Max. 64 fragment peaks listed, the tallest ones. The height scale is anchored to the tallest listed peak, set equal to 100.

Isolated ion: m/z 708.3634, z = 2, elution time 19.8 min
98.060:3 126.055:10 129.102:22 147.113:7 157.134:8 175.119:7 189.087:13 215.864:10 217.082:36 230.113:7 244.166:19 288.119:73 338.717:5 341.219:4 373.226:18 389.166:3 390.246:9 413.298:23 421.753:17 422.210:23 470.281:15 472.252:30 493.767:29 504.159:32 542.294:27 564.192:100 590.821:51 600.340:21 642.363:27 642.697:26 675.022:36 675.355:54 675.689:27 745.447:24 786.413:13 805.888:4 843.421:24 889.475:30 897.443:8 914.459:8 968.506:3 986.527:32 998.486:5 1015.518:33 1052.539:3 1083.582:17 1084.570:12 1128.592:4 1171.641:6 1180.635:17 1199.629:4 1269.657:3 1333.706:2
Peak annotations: y1 +K (147.113), y4 +PNN (472.252), y5 +K (600.340), y7 +AD (786.413), y8 +Q (914.459), y9 +T (1015.518), y10 +I (1128.592), y11 +A (1199.629), b2 +SE (217.082), b3 +A (288.119), y1-H2O (129.102), y8-NH3 (897.443), y9-NH3 (998.486), a2 (189.087)
Matches:
* SEAITQADKPNNK, 0.99
Modifications: none; Formula: C58H98N18O23; Monoisotopic mass: 1414.7052 Da; Error: +5.0 ppm; Explained intensity: 27%; Cleavages seen: 8 of 12; Source protein: Inhibitor of growth protein 1 (Ing1, Q9QXV3); Position in protein: 136-148; Measured neutral mass: 1414.712 Da; Order not fixed by the main ion series: S1-E2, A7-D8, P10-N12

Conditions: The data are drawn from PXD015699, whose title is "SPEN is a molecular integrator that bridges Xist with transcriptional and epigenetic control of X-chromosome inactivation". Material from Mus musculus was analysed. Recorded for this sample: material: nuclear extract; extract: GFP-trap immunoprecipitate. Cleaved with trypsin. For these measurements the instrument was Q Exactive HF-X and fragmentation was done by HCD.